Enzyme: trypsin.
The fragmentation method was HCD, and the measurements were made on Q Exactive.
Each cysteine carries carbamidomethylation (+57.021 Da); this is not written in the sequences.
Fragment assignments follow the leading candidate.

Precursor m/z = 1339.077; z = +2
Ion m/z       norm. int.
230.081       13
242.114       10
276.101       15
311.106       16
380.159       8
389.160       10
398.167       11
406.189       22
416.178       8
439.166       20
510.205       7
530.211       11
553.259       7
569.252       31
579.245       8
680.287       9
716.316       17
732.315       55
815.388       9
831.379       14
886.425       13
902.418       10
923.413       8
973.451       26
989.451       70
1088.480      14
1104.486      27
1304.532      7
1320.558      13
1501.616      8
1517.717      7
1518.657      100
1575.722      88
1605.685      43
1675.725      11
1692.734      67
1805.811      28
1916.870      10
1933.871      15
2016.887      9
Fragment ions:
406.189 → y3 +CAR
569.252 → y4 +Y
732.315 → y5 +Y
831.379 → y6 +V
902.418 → y7 +A
989.451 → y8 +S
1104.486 → y9 +D
1320.558 → y11 +SE
1518.657 → y13 +PT
1605.685 → y14 +S
1692.734 → y15 +S
1805.811 → y16 +L
1933.871 → y17 +Q
389.160 → y3-NH3
1501.616 → y13-NH3
416.178 → b5-H2O
579.245 → b6-H2O
680.287 → b7-CH4SO
276.101 → internal-M[+15.9949]Q
311.106 → internal-YM[+15.9949]
439.166 → internal-YM[+15.9949]Q
510.205 → internal-AYM[+15.9949]Q
530.211 → internal-PTSED
Candidate peptides: {"SSSTAYM[+15.9949]QLSSPTSEDSAVYYCAR": "very high"}
PTMs: oxidation on M7 | Formula: C111H169N29O44S2 | Monoisotopic mass: 2676.1320 Da | Matched intensity: 69% | Neutral mass: 2676.139 Da